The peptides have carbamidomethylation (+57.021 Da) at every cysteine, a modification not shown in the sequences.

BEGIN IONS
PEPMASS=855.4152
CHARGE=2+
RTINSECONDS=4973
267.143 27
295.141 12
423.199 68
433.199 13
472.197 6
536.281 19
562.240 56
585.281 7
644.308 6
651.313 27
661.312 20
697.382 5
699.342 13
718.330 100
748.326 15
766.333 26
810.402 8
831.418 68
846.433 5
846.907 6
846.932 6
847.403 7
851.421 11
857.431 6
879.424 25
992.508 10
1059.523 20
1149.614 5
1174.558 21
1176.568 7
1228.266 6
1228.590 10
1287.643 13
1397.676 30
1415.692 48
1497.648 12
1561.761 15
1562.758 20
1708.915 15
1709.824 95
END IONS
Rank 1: FFQLDDILGVEEER (secure, 99%)
Chemical formula: C77H116N18O26 | Theoretical neutral mass: 1708.8308 Da | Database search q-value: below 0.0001 | Measured neutral mass: 1708.816 Da | Residues the ladder does not order: E12-R14
Peak labels:
267.143	a2
295.141	b2
423.199	b3
433.199	y3
472.197	internal QLDD
536.281	b4
562.240	y4
644.308	y11 2+
651.313	b5
661.312	y5
699.342	y12-H2O 2+
718.330	y6
748.326	b6-H2O
766.333	b6
831.418	y7
846.907	prec-NH3 2+
847.403	prec-NH3 2+ isotope
851.421	a7
879.424	b7
992.508	b8
1059.523	y9
1174.558	y10
1287.643	y11
1397.676	y12-H2O
1415.692	y12
1562.758	y13
1709.824	prec

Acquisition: Peptides were generated by digestion with trypsin.